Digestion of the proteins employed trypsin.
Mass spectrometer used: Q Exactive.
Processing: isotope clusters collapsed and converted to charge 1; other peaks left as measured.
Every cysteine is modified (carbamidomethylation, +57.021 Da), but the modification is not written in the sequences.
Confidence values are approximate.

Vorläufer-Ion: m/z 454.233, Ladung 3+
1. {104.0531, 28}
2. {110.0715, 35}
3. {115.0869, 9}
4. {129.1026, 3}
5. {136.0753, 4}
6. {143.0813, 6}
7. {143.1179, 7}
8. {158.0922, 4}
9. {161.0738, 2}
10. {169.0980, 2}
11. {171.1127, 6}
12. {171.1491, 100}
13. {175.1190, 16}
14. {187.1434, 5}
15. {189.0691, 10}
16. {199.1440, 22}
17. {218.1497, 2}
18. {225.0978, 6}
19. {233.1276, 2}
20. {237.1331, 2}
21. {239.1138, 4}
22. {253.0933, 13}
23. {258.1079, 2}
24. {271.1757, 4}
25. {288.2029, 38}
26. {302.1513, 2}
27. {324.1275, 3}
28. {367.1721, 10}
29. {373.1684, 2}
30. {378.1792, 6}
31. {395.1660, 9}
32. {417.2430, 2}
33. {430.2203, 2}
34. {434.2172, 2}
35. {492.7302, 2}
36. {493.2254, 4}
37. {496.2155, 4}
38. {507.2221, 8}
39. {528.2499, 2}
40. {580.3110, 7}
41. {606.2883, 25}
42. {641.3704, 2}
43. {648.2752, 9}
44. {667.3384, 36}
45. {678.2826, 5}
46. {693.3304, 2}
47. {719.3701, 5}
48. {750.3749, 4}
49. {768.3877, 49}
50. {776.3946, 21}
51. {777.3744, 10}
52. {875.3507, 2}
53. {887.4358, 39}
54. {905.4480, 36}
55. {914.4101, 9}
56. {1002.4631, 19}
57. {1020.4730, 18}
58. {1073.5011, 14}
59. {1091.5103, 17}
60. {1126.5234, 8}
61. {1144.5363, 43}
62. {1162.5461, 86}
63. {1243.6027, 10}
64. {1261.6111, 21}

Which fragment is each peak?
y1 (175.1190) | y2 (288.2029) | y3 (417.2430) | y4 (580.3110) | y5 (667.3384) | y6 (768.3877) | y7 (905.4480) | y8 (1020.4730) | y9 (1091.5103) | y10 (1162.5461) | y11 (1261.6111) | b2 (199.1440) | y1-NH3 (158.0922) | y2-NH3 (271.1757) | y6-H2O (750.3749) | y7-H2O (887.4358) | y8-H2O (1002.4631) | y10-H2O (1144.5363) | y11-H2O (1243.6027) | a2 (171.1491) | internal-AA-CO (115.0869) | internal-AA (143.0813) | internal-VA-CO (143.1179) | internal-VA (171.1127) | internal-DH-CO (225.0978) | internal-HT (239.1138) | internal-DH (253.0933) | internal-AAD (258.1079) | internal-ADH (324.1275) | internal-AADH (395.1660) | internal-SYEL (493.2254) | imm H (110.0715) | imm Y (136.0753)

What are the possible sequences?
VVAADHTSYELR
Match confidence: 99%
Lower-ranked matches: -

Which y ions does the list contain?
y1, y2, y3, y4, y5, y6, y7, y8, y9, y10 and y11.